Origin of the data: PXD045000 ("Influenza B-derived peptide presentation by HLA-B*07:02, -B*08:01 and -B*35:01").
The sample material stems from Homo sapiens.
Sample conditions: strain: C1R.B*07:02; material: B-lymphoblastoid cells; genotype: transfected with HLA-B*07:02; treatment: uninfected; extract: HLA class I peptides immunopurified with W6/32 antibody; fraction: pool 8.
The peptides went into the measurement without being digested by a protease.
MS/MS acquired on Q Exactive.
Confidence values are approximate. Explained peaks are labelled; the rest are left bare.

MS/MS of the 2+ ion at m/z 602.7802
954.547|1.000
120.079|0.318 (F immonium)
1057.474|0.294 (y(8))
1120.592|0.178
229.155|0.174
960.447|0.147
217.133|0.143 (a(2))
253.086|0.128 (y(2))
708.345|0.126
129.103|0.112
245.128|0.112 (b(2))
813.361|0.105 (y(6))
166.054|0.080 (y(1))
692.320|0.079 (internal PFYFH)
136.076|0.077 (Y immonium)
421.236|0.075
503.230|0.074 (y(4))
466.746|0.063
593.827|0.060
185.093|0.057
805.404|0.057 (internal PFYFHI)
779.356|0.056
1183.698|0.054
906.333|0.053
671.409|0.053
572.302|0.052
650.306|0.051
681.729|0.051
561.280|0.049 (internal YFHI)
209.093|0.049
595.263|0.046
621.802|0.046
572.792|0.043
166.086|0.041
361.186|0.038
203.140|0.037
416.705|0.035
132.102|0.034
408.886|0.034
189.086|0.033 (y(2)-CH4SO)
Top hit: FPFYFHISM[+15.9949]
Certainty: firm, 99%
Could also be: none
Chemical formula: C61H77N11O13S; Precursor mass error: +2.9 ppm; Explained intensity: 36%; Cleavages seen: 6 of 8; Measured neutral mass: 1203.546 Da